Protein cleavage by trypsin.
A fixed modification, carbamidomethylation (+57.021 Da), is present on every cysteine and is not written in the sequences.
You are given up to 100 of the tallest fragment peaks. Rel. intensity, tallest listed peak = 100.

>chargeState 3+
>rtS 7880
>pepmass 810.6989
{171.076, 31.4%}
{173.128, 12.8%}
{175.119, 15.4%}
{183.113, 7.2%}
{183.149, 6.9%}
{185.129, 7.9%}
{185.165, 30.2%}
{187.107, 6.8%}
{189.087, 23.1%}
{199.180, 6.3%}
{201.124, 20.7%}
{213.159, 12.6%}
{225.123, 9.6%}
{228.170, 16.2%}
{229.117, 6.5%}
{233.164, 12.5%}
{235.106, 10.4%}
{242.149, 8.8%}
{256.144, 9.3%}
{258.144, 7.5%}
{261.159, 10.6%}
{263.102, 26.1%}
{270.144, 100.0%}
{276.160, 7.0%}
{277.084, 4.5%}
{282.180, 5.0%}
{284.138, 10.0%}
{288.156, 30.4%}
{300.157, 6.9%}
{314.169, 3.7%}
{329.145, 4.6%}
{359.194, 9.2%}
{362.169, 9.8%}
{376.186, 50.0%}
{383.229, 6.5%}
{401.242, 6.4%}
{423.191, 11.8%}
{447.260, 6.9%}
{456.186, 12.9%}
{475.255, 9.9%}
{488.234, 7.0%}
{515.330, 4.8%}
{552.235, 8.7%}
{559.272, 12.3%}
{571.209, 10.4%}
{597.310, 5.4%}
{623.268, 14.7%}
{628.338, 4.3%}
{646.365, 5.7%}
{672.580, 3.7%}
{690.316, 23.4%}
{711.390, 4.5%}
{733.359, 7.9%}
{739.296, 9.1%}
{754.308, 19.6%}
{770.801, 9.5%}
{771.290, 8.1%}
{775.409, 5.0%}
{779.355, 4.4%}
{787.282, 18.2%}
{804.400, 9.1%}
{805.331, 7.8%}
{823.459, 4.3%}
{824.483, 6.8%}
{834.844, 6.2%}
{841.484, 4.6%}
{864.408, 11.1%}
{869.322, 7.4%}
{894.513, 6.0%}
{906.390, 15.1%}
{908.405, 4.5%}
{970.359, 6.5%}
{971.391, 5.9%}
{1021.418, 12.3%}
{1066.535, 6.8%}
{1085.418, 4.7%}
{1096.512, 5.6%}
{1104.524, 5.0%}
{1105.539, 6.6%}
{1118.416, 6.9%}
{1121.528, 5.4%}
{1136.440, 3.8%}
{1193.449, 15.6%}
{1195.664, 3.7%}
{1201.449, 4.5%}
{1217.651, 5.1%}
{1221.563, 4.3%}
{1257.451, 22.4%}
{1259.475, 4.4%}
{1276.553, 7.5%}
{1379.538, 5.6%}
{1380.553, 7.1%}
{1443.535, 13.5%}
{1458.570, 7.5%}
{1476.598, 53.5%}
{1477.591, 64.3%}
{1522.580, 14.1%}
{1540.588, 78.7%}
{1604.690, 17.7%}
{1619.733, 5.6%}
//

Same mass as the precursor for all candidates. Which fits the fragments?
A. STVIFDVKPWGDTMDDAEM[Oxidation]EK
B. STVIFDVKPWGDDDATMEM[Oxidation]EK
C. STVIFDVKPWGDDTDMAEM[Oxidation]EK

Select C (STVIFDVKPWGDDTDMAEM[Oxidation]EK). Count the b and y ions that match: 13 for A, 12 for B and 15 for C.

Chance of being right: 0.99
Peak assignments:
ion	m/z
y2	276.160
y3	423.191
y4	552.235
y5	623.268
y6	754.308
y7	869.322
y9	1085.418
y11	1257.451
y12	1443.535
y13	1540.588
y13 2+	770.801
y14 2+	834.844
b2	189.087
b3	288.156
b4	401.242
y2-H2O	258.144
y3-CH4SO	359.194
y4-CH4SO	488.234
y5-CH4SO	559.272
y6-CH4SO	690.316
y8-CH4SO	906.390
y9-CH4SO	1021.418
y10-CH4SO	1136.440
y12-CH4SO	1379.538
y13-CH4SO	1476.598
y13-H2O	1522.580
y14-CH4SO	1604.690
b2-H2O	171.076
b3-H2O	270.144
b4-H2O	383.229
int(FDV)	362.169
int(IFD)	376.186
int(PWGD)	456.186
int(VIFD)	475.255
y12-CH4SO M+1	1380.553
y13-CH4SO M+1	1477.591